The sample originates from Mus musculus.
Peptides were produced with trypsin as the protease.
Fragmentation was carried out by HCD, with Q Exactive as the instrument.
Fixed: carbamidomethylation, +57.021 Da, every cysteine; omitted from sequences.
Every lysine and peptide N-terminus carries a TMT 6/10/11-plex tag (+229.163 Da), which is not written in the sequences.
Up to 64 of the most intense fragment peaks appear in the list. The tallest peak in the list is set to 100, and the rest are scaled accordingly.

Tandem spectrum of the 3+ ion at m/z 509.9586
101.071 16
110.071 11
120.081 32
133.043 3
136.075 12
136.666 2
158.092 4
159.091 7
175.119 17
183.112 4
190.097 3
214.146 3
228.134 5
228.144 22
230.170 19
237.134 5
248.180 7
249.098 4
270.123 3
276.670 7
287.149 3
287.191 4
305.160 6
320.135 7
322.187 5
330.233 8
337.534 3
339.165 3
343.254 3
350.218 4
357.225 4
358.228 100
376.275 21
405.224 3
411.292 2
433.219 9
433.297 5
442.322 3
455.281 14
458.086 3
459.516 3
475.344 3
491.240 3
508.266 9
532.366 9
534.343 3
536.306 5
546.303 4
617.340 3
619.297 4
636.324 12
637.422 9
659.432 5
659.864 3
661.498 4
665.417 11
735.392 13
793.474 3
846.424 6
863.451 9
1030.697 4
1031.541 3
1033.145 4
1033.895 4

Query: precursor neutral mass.
The calculation (m/z − 1.00728) × 3 returns 1526.854 Da.

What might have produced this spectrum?
GAPPLQVQWFR (high)

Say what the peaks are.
{"y1": 175.119, "y2": 322.187, "y3": 508.266, "y4": 636.324, "y5": 735.392, "y6": 863.451, "b1": 287.191, "b2": 358.228, "b3": 455.281, "b5": 665.417, "b6": 793.474, "y1-17": 158.092, "y2-17": 305.160, "y3-17": 491.240, "y4-17": 619.297, "y6-17": 846.424, "a2": 330.233, "a5": 637.422, "int QV": 228.134, "Q immonium": 101.071, "F immonium": 120.081, "W immonium": 159.091, "whole tag": 230.170}

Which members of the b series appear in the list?
b1, b2, b3, b5 and b6.

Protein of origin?
Palladin (Palld, Q9ET54), residues 473 to 483.